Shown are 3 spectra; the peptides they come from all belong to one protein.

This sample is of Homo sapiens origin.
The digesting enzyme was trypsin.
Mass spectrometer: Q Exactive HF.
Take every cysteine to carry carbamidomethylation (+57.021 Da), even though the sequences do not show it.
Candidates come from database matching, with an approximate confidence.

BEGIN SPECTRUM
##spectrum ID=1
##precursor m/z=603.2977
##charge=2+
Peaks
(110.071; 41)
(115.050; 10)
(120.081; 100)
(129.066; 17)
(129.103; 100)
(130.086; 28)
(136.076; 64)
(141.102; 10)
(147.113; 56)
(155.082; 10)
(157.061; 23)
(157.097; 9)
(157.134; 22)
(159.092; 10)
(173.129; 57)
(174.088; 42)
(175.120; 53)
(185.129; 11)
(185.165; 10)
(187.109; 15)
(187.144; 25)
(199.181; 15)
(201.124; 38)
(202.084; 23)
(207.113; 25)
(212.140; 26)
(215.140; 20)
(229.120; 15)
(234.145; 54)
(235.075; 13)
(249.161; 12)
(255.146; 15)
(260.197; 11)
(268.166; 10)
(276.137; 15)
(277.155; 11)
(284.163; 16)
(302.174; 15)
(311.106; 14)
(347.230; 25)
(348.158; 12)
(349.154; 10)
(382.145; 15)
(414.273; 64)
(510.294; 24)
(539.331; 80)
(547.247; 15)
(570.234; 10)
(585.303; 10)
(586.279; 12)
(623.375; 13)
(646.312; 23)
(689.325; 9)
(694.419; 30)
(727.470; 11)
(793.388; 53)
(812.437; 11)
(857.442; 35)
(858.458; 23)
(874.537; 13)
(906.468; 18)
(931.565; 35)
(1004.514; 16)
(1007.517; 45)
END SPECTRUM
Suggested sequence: NSFM[+31.9898]ALYLSK (0.90)
Assignments:
- Imm-F, 120.081
- y1-H2O, 129.103
- Imm-Y, 136.076
- y1, 147.113
- y2, 234.145
- a2, 174.088
- y7, 857.442
- y6, 694.419
- y1-NH3, 130.086
- y3, 347.230
- y4, 510.294
- b2, 202.084
- y8, 1004.514
- internal-FM[+31.9898]A, 382.145
- y5, 623.375
- internal-M[+31.9898]AL, 348.158
- b3, 349.154

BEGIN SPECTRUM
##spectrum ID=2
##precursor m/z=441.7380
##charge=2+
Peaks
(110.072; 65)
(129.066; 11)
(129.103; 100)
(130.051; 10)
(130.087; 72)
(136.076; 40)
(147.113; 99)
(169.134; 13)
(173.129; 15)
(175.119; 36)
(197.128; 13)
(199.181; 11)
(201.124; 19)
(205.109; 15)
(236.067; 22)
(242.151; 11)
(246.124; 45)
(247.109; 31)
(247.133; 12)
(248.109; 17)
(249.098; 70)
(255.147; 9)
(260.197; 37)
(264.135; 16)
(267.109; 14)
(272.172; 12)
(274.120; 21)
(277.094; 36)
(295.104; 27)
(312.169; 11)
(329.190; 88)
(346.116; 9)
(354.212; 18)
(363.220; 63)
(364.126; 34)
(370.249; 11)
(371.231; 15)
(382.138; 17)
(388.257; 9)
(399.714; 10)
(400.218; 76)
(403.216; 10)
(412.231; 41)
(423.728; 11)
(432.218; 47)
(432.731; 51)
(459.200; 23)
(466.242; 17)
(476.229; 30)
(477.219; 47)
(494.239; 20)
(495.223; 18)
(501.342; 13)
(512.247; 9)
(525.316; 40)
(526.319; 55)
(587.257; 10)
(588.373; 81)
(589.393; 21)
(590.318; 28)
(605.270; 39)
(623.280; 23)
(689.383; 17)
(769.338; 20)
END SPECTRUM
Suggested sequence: [+42.0106]-DHSIQIK (0.90)
Assignments:
- y1-H2O, 129.103
- y1, 147.113
- y5, 588.373
- y1-NH3, 130.087
- Imm-H, 110.072
- y6++, 363.220
- precursor-H2O++, 432.731
- b5-H2O, 605.270
- y2, 260.197
- b2-H2O, 277.094
- b3-H2O, 364.126
- b2, 295.104
- b5, 623.280
- b4, 495.223
- y6-H2O++, 354.212
- internal-HSIQ, 466.242
- b3, 382.138
- y3-NH3, 371.231
- a2, 267.109
- y4, 501.342
- a1, 130.051
- y3, 388.257

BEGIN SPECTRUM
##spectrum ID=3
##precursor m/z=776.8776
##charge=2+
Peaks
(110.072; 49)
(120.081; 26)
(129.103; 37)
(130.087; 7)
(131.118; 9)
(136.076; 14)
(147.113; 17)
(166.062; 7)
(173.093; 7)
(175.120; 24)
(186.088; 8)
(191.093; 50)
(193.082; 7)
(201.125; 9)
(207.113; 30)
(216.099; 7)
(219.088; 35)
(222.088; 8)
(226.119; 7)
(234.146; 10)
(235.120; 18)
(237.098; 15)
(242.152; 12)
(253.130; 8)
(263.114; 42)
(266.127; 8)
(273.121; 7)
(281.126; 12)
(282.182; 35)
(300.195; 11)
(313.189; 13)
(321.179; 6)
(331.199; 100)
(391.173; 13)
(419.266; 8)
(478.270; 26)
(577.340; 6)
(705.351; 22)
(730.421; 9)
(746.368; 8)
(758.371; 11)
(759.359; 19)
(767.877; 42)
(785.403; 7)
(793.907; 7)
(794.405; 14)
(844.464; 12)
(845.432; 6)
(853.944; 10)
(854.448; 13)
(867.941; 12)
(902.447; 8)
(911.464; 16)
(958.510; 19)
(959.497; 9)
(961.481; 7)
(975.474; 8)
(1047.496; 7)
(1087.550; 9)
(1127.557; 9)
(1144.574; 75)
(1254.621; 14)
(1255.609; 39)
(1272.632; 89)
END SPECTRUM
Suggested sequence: [+42.0106]-THQGENNGLANSIR (0.85)
Assignments:
- y12, 1272.632
- y11, 1144.574
- Imm-H, 110.072
- precursor-H2O++, 767.877
- b2-H2O, 263.114
- y12-NH3, 1255.609
- y1, 175.120
- y13++, 705.351
- y9, 958.510
- y12-H2O, 1254.621
- b3-H2O, 391.173
- y8, 844.464
- internal-GLA, 242.152
- b2, 281.126
- y10, 1087.550
- internal-SI, 201.125
- y11-NH3, 1127.557
- y7, 730.421
- a2, 253.130
- internal-QG, 186.088
- internal-HQ, 266.127
- internal-ANS, 273.121

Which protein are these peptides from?
Laminin subunit alpha-3 (LAMA3, Q16787).